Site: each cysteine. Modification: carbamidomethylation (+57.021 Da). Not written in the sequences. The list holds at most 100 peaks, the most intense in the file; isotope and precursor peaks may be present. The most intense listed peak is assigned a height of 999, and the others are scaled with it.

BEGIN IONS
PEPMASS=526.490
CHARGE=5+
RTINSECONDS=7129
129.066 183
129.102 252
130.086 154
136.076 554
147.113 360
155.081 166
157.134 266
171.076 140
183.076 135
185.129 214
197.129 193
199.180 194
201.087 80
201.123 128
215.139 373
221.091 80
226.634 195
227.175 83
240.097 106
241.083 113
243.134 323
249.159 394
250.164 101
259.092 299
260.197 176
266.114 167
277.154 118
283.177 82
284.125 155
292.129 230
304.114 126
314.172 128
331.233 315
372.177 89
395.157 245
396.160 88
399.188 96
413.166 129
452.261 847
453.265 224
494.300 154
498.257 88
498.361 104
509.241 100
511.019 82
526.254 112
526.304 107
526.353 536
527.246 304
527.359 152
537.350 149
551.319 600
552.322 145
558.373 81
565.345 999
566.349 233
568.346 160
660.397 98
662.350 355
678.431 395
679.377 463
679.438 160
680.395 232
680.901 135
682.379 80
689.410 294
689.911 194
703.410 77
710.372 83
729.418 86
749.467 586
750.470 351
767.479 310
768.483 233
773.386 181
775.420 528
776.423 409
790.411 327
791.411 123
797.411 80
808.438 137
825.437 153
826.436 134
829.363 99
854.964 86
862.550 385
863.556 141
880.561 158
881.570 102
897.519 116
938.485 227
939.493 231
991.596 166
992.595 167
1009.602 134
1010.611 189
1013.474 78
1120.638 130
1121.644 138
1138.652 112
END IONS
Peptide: unknown
Precursor neutral mass: 2627.414 Da

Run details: Proteolysis was carried out with trypsin. The mass spectrometer used was Orbitrap Exploris 480, with HCD as the fragmentation method.